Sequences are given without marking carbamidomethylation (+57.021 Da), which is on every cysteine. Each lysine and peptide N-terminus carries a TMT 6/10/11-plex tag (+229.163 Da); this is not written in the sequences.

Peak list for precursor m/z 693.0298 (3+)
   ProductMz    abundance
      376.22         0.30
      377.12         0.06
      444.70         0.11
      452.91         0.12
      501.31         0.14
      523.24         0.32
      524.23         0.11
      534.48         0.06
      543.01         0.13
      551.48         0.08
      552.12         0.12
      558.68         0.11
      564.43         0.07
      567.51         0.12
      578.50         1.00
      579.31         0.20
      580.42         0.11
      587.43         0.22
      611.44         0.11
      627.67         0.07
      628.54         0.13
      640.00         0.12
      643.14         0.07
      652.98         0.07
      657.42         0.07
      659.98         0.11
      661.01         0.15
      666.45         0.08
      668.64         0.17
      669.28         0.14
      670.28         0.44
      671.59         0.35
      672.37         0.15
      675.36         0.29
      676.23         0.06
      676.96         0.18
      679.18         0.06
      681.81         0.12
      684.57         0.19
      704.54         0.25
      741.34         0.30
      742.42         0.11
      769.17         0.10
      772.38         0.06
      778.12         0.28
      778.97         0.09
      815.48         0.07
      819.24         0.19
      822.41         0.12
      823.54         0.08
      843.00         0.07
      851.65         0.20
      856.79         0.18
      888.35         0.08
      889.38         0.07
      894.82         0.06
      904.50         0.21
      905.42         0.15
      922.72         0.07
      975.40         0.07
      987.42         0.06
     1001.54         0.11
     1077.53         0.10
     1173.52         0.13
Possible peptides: {"NSQSGNALTAYAM[Oxidation]FK": 0.99}
Explained intensity: 51%; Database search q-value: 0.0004; Source protein: Protein FAM210A (Fam210a, Q8BGY7); Protein positions: 182-196; Measured neutral mass: 2076.068 Da; Residues whose order the peaks leave open: N1-A7
Fragment ions:
376.22,y1
377.12,y1+i
444.70,b7(2+)
452.91,y5(2+)
501.31,b8(2+)
523.24,y2
524.23,y2+i
578.50,b10-H2O(2+)
587.43,b10(2+)
659.98,b11-H2O(2+)
669.28,b11(2+)
670.28,y3
704.54,b12(2+)
741.34,y4
742.42,y4+i
778.12,b13(2+)
851.65,b14(2+)
888.35,b7
904.50,y5
905.42,y5+i
975.40,y6
1001.54,b8
1173.52,b10

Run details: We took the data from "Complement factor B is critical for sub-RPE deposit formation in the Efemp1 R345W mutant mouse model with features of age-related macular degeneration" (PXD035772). Biological source: Mus musculus. enzyme=trypsin. These are CID spectra acquired on Orbitrap Fusion Lumos. MS2 resolution: low (0.5 m/z tolerance).